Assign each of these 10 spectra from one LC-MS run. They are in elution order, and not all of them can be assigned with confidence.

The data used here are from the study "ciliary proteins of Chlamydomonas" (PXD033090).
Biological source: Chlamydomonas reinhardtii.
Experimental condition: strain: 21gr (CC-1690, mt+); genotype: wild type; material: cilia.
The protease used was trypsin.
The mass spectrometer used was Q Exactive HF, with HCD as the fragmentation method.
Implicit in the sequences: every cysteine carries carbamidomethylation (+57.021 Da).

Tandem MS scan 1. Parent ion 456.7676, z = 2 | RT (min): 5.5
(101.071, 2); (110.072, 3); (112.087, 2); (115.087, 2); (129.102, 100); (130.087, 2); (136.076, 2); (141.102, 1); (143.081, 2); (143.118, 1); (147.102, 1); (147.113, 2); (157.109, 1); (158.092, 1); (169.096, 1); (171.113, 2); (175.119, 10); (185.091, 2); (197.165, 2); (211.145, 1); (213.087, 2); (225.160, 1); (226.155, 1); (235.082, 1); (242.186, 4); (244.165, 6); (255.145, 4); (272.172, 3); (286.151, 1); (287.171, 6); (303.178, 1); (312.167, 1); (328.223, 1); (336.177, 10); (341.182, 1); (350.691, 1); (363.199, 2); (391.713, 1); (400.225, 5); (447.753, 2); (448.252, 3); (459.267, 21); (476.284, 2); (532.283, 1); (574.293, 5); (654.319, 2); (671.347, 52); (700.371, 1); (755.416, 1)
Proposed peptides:
  IKEAAPGAR: 0.45
Peak annotations: y7 671.35; y7++ 336.18; y1 175.12; b2 242.19; parent-NH3++ 448.25; y7-NH3 654.32; R-NH3 immonium 112.09; y3-NH3 286.15; y1-NH3 158.09; b2-NH3 225.16; y3 303.18; y8-NH3++ 391.71; y1-H2O 157.11

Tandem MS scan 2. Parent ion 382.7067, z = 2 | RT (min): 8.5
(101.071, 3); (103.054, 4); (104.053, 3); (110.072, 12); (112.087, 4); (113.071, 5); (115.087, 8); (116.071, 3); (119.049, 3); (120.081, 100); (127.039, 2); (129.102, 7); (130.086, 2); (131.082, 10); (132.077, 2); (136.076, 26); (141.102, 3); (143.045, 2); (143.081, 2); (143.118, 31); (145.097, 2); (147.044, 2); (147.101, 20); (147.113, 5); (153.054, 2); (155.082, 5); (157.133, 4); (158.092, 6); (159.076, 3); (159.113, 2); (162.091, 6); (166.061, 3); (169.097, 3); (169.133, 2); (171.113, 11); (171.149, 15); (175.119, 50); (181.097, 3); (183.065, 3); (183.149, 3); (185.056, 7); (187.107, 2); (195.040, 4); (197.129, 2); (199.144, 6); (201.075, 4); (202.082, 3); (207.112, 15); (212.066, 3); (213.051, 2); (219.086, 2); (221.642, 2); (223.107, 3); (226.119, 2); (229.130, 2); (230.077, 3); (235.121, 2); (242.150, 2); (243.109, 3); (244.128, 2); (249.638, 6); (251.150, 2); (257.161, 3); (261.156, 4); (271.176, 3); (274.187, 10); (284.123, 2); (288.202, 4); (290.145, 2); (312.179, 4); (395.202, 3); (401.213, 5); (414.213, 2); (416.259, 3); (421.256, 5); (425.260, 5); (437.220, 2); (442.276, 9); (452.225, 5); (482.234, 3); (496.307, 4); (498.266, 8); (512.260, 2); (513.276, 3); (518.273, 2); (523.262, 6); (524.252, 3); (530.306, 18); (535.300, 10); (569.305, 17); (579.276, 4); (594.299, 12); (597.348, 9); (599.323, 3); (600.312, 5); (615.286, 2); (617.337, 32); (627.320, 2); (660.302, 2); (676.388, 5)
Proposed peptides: no peptide assigned

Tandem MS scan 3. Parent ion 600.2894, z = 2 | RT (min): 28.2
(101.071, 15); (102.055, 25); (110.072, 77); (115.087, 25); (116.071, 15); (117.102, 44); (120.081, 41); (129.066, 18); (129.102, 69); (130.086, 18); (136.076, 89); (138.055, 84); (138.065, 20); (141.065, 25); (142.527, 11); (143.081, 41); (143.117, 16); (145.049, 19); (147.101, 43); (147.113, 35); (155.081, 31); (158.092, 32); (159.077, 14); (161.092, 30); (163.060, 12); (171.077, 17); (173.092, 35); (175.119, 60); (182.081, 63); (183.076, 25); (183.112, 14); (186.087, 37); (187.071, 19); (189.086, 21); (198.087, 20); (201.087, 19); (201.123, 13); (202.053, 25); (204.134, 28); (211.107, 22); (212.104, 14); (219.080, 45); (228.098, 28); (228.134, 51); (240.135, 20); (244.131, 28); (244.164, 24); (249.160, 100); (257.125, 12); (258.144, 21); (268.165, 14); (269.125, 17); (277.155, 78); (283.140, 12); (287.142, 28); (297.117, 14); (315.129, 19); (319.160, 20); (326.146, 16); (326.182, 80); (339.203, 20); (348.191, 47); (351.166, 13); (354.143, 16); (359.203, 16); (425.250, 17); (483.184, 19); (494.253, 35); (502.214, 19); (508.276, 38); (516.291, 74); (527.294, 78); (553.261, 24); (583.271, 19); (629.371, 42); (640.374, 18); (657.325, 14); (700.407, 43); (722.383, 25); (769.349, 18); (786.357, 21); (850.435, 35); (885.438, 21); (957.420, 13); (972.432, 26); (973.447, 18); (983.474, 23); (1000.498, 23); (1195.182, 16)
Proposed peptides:
  VQAGQYSFDGK: 0.70
Peak annotations: Y immonium 136.08; y1-H2O 129.10; b2 228.13; F immonium 120.08; y1 147.11; y2 204.13; y9 972.43; y5 553.26; b2-NH3 211.11; y3 319.16; y1-NH3 130.09; Q immonium 101.07

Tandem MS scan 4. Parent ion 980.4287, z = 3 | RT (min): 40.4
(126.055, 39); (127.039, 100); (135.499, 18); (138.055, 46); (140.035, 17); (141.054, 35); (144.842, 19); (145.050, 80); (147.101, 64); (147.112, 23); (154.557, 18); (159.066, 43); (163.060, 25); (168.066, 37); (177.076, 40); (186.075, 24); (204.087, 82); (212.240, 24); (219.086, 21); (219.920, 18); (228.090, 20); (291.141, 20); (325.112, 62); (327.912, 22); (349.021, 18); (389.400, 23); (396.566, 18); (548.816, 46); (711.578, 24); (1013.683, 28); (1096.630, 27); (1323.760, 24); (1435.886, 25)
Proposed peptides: none found

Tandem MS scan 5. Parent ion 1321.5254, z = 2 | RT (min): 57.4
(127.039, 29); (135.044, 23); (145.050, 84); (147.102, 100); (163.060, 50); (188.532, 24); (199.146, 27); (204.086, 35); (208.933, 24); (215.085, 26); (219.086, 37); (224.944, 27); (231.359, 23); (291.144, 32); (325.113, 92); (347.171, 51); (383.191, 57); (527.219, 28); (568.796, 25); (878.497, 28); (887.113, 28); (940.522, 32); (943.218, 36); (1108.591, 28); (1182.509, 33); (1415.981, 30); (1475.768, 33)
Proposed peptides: unknown

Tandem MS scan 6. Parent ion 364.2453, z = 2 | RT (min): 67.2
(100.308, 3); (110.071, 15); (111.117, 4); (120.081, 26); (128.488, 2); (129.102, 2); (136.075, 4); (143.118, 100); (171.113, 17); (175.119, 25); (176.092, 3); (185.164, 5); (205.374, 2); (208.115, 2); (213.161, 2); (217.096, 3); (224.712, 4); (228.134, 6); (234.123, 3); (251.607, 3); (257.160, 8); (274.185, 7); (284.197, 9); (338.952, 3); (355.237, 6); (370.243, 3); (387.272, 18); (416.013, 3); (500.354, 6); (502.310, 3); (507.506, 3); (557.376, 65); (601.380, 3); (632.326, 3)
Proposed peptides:
  GLGLLVR: 0.85
Calculated monoisotopic mass: 726.4752 Da
Error: +1.2 ppm
Bonds covered: 5 of 6
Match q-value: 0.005
Peak annotations: a2 143.12; y5 557.38; y1 175.12; y3 387.27; b2 171.11; internal-LGL 284.20; y2-NH3 257.16; y2 274.19; b3 228.13; parent-H2O++ 355.24; y4 500.35; internal-LV-CO 185.16; y3-NH3 370.24; internal-LV 213.16

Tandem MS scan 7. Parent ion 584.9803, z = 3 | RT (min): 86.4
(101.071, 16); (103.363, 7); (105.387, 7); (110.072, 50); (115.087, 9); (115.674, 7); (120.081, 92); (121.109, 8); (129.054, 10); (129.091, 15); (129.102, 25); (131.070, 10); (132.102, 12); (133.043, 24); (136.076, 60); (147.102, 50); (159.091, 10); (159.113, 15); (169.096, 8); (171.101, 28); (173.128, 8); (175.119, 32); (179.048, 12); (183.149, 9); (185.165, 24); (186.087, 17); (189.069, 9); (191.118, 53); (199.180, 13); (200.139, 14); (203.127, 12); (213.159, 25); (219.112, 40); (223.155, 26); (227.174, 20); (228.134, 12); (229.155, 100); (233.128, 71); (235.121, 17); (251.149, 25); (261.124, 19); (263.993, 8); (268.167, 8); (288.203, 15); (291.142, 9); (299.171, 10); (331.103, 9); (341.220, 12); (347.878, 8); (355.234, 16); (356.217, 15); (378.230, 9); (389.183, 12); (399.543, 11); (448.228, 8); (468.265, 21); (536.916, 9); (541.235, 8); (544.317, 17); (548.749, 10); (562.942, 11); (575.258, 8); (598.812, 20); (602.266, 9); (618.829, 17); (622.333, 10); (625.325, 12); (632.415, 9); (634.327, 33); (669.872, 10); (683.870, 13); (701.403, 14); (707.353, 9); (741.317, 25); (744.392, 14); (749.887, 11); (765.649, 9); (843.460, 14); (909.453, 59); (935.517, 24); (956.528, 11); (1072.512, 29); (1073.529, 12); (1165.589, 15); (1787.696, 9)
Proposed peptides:
  AFANLATEPHHLYLR: 0.75
Peak annotations: F immonium 120.08; Y immonium 136.08; a2 191.12; H immonium 110.07; b2 219.11; y1 175.12; y7 935.52; y7++ 468.27; y10++ 618.83; y2 288.20; y5 701.40; internal-ANL 299.17

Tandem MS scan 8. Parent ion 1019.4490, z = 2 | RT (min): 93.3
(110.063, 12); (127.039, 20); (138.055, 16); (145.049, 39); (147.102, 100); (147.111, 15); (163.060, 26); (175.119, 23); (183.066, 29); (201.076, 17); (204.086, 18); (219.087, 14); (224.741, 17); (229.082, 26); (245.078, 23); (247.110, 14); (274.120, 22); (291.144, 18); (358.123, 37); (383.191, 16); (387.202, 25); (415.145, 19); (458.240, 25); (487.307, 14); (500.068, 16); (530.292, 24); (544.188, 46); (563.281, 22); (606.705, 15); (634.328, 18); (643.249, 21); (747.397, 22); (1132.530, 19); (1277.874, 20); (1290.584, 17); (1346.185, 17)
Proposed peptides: not identified

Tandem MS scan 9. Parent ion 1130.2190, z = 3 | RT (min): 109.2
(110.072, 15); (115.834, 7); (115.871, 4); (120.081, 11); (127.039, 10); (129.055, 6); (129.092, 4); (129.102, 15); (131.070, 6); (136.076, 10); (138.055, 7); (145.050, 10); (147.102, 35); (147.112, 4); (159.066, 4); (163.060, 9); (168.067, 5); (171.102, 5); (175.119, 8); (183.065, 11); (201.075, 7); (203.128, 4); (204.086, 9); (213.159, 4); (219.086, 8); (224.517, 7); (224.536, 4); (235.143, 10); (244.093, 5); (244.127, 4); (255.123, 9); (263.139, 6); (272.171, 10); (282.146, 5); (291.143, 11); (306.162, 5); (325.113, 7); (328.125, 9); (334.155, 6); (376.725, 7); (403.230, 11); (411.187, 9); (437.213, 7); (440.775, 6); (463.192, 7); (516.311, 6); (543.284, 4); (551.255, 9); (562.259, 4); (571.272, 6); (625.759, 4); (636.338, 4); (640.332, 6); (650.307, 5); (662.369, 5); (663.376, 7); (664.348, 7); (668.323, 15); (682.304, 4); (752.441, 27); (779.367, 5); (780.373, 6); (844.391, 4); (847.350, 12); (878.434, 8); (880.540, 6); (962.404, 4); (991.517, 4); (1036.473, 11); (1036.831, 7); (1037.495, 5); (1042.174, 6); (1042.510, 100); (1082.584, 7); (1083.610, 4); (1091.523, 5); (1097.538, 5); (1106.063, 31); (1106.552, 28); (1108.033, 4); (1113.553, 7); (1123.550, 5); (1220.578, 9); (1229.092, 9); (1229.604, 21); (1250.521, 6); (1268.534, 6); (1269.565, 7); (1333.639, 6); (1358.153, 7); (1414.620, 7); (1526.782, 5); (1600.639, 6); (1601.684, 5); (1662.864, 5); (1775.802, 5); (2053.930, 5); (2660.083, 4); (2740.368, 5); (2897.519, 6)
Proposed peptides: no reliable match

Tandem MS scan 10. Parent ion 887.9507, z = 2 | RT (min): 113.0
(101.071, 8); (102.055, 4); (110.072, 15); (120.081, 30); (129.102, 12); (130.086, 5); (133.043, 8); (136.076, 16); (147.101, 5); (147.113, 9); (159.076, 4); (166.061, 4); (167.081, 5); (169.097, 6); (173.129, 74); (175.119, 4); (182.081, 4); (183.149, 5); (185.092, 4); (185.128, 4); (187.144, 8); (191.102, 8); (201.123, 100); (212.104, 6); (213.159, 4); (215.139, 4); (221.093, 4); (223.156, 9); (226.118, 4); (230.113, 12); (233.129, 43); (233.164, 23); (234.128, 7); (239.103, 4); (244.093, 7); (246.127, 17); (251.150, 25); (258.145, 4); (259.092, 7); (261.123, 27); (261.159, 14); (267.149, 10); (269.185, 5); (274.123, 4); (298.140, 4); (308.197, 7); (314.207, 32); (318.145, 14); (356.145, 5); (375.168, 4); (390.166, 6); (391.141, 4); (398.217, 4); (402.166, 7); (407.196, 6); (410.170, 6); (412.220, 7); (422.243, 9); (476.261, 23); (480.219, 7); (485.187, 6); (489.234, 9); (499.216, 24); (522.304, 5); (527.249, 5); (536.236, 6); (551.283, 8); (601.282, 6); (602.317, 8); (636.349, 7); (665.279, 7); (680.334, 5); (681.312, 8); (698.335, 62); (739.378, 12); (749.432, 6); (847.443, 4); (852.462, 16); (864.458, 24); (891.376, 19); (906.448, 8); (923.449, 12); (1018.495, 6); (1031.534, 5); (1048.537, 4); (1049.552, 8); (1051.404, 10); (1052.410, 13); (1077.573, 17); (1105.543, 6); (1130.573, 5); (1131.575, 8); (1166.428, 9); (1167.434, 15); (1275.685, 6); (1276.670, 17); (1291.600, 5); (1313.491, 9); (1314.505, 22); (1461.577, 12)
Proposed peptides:
  HLPYEVLPGAPPINEE: 0.70
Peak annotations: y6 698.34; b2 251.15; b10 1077.57; Y immonium 136.08; b7 852.46; H immonium 110.07; b6 739.38; y9 923.45; a2 223.16; y6-NH3 681.31; b12++ 636.35; y2-H2O 259.09; y5 601.28; E immonium 102.06
Probable co-eluting peptide: TVLFFDCPEEEMEK [z=2] - y1 147.11; b2 201.12; b3 314.21; y3 407.20; y4 536.24; y5 665.28; y7 891.38; y8 1051.40; y9 1166.43